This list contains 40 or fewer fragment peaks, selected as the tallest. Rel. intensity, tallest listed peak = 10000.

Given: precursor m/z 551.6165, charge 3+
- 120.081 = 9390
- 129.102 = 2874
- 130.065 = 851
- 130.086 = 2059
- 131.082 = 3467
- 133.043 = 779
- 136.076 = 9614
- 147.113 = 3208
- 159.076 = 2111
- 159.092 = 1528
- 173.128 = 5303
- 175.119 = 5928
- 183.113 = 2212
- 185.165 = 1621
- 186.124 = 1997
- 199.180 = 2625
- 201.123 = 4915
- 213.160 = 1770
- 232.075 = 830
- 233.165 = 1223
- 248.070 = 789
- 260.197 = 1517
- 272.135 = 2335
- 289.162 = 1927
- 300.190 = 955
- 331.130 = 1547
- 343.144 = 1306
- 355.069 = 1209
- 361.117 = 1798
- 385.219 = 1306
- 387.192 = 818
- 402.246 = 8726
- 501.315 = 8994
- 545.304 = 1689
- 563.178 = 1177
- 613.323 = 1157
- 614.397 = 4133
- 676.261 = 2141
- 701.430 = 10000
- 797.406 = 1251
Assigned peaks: y1 = 175.12; y2 = 289.16; y3 = 402.25; y4 = 501.32; y5 = 614.40; y6 = 701.43; b2 = 201.12; b6 = 676.26; y2-NH3 = 272.14; y3-NH3 = 385.22; b2-H2O = 183.11; b3-H2O = 343.14; a2 = 173.13; internal LV-CO = 185.17; internal LV = 213.16; internal C(cam)A = 232.08; internal SC(cam) = 248.07; internal SLV = 300.19; internal C(cam)AE = 361.12; Imm-C(cam) = 133.04; Imm-Y = 136.08
Assignment: LSC(cam)AEDYLSLVLNR
Probability: 99%
Runners-up: nothing close
Mods: carbamidomethylation on C3; Mass error: +2.2 ppm; Cleavages seen: 8 of 13; Neutral mass: 1651.828 Da

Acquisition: Enzyme: trypsin. MS2 spectra: HCD, acquired on Q Exactive.